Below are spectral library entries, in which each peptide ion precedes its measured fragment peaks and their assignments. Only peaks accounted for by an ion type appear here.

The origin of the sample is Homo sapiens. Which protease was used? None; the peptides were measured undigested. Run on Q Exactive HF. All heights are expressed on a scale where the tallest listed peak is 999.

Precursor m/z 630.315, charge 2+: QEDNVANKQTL
101.07 572 a1
132.10 352 y1
215.14 94 y2-H2O
230.08 291 internal DN
230.11 579 a2
233.15 542 y2
240.10 213 b2-H2O
241.08 352 b2-NH3
243.15 240 internal NK
258.11 332 b2
314.18 189 internal ANK
343.20 262 y3-H2O
355.12 90 b3-H2O
356.11 109 b3-NH3
442.24 307 internal ANKQ
469.17 201 b4-H2O
470.15 619 b4-NH3
489.30 325 y4
568.24 448 b5-H2O
569.22 999 b5-NH3
603.34 258 y5
639.27 299 b6-H2O
640.26 138 b6-NH3
656.37 116 y6-H2O
657.36 225 y6-NH3
674.39 797 y6
753.32 267 b7-H2O
881.41 424 b8-H2O
1002.53 162 y9
1009.47 403 b9-H2O
1010.45 280 b9-NH3
1128.53 149 b10
Assignment confidence: 0.99

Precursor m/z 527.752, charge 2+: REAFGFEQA
84.05 186 immonium E-H2O
90.06 57 y1
101.07 231 immonium Q
102.06 312 immonium E
120.08 522 immonium F
177.10 41 internal FG-CO
200.10 219 y2-H2O
201.09 310 y2-NH3
205.10 22 internal FG
218.11 112 y2
240.10 169 internal EQ-H2O
249.12 12 internal FE-CO
258.11 48 internal EQ
277.12 59 internal FE
329.19 17 a3
330.13 72 y3-NH3
357.19 24 b3
476.26 69 a4
504.26 121 b4
533.28 17 a5
561.28 737 b5
680.35 469 a6
691.32 19 b6-NH3
708.35 999 b6
809.40 315 a7
837.39 590 b7
965.45 19 b8
Assignment confidence: 0.99

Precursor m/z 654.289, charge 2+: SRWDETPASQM
101.07 120 immonium Q
104.05 21 immonium M
141.10 22 internal PA-CO
150.06 99 y1
169.10 74 internal PA
188.10 26 internal SQ-CO
198.09 30 internal SQ-H2O
216.10 252 internal SQ
238.12 78 internal PAS-H2O
244.14 19 b2
256.13 64 internal PAS
260.11 200 y2-H2O
261.09 151 y2-NH3
278.12 86 y2
348.12 136 y3-NH3
365.15 68 y3
384.19 31 internal PASQ
427.69 26 b7-H2O++
436.70 74 b7++
533.24 140 y5
545.25 111 b4
646.30 26 a5
674.29 248 b5
747.34 117 a6
757.33 181 b6-H2O
775.34 999 b6
915.43 394 a8
943.43 741 b8
1002.46 166 a9
1012.45 231 b9-H2O
1030.46 389 b9
1158.51 79 b10
Assignment confidence: 0.99

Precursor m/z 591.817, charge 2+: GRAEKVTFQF
101.07 96 immonium Q
120.08 999 immonium F
166.09 164 y1
197.10 178 b2-NH3
214.13 224 b2
276.13 760 y2-H2O
277.12 443 y2-NH3
294.14 250 y2
312.19 54 b6-H2O++
414.21 97 b4
436.24 70 b8-H2O++
445.25 69 b8++
500.27 61 b9-H2O++
509.28 119 b9++
542.30 245 b5
613.38 103 a6
623.37 80 b6-H2O
641.37 382 b6
724.41 336 b7-H2O
742.42 333 b7
861.49 704 a8
889.49 557 b8
Assignment confidence: 0.99

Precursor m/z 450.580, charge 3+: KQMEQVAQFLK
101.07 230 immonium Q
120.08 121 b2-H2O++
129.10 201 y1-H2O
130.09 57 y1-NH3
147.11 91 y1
200.10 281 internal AQ
240.13 64 b2-NH3
260.20 286 y2
347.17 153 internal AQF
388.20 104 b3
407.26 148 y3
517.24 141 b4
518.30 114 y4-NH3
535.32 137 y4
606.36 999 y5
628.28 143 b5-NH3
645.30 333 b5
705.43 151 y6
Assignment confidence: 0.99

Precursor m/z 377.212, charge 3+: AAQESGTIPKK
84.05 219 immonium E-H2O
84.08 249 immonium K-NH3
86.10 622 immonium L/I
101.07 198 immonium Q
102.06 48 immonium E
115.09 539 a2
129.10 570 y1-H2O
130.09 65 y1-NH3
143.08 302 b2
147.11 202 y1
186.63 46 y3++
275.21 56 y2
372.26 999 y3
421.24 64 y8-H2O++
485.27 88 y9-H2O++
485.34 177 y4
730.45 97 y7
859.49 70 y8
Assignment confidence: 0.99